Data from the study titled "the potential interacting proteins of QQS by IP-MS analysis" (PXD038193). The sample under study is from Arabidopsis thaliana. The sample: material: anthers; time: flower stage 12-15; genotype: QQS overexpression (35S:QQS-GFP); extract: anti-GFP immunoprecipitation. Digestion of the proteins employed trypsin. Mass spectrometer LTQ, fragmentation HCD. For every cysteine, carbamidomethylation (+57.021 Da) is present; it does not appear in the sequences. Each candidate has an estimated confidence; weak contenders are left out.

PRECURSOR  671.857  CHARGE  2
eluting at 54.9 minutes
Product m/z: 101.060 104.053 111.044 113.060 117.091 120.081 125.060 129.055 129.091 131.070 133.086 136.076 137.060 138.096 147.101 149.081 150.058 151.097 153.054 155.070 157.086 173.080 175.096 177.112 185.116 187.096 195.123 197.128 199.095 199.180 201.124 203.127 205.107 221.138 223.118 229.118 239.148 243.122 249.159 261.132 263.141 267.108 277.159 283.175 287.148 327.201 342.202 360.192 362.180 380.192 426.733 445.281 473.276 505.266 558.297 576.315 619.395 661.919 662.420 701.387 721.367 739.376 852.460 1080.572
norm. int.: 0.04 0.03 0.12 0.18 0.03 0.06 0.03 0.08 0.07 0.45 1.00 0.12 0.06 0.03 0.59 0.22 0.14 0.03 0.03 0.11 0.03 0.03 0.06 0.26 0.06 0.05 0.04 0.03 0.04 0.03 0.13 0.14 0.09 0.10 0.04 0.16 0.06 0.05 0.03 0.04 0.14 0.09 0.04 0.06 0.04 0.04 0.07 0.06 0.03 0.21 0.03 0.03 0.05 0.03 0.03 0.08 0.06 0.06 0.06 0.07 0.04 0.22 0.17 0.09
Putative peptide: EHLPVYIIDLM (confidence 0.98)
PTMs: none
Formula: C63H99N13O17S
Monoisotopic mass: 1341.7003 Da
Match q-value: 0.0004
Measured neutral mass: 1341.699 Da
Peptide ends: one end was not made by the enzyme
Fragment ions: 150.058 y1; 263.141 y2; 267.108 b2; 380.192 b3; 576.315 b5; 739.376 b6; 852.460 b7; 426.733 b7 2+; 1080.572 b9; 362.180 b3-H2O; 558.297 b5-H2O; 721.367 b6-H2O; 342.202 internal IID; 360.192 internal PVY; 473.276 internal LPVY; 505.266 internal YIID; 701.387 internal PVYIID; 104.053 imm M; 136.076 imm Y